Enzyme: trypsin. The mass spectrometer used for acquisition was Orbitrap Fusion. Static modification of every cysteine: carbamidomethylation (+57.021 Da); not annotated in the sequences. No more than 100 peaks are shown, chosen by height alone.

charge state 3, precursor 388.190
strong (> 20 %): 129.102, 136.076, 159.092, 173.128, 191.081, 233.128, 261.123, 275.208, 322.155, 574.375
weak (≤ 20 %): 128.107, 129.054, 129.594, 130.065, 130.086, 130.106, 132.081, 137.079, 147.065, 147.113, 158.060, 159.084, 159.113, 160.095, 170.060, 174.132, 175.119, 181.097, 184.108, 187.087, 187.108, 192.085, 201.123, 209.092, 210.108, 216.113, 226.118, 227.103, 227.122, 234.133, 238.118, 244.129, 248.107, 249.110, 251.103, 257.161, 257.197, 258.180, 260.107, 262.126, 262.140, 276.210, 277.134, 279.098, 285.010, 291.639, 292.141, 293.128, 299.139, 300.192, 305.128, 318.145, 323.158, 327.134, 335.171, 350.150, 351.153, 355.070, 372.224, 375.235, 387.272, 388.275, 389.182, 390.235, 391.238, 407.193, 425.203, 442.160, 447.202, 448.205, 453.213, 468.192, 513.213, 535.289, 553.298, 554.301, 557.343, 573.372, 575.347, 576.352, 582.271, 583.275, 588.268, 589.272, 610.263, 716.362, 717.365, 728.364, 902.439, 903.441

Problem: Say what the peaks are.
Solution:
129.102  y1-H2O
129.594  y2-NH3^2+
130.086  y1-NH3
136.076  imm(Y)
137.079  imm(Y) isotope
147.113  y1
159.092  imm(W)
160.095  imm(W) isotope
187.108  y3-NH3^2+
233.128  a2
234.133  a2 isotope
244.129  internal-DK
251.103  internal-YD-CO
257.197  y2-H2O
258.180  y2-NH3
261.123  b2
262.126  b2 isotope
275.208  y2
276.210  y2 isotope
279.098  internal-YD
299.139  internal-YY-CO
322.155  internal-YW-CO
323.158  internal-YW-CO isotope
327.134  internal-YY
350.150  internal-YW
351.153  internal-YW isotope
372.224  y3-H2O
390.235  y3
391.238  y3 isotope
407.193  internal-YDK
442.160  internal-YYD
447.202  b3
448.205  b3 isotope
513.213  internal-YWY
535.289  y4-H2O
553.298  y4
554.301  y4 isotope
582.271  a4
583.275  a4 isotope
610.263  b4
716.362  y5
717.365  y5 isotope
902.439  y6

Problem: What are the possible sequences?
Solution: PYWYYDKK
Probability: 0.99

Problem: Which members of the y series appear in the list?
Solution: y1, y2, y3, y4, y5 and y6.

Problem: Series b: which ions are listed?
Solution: b2, b3 and b4.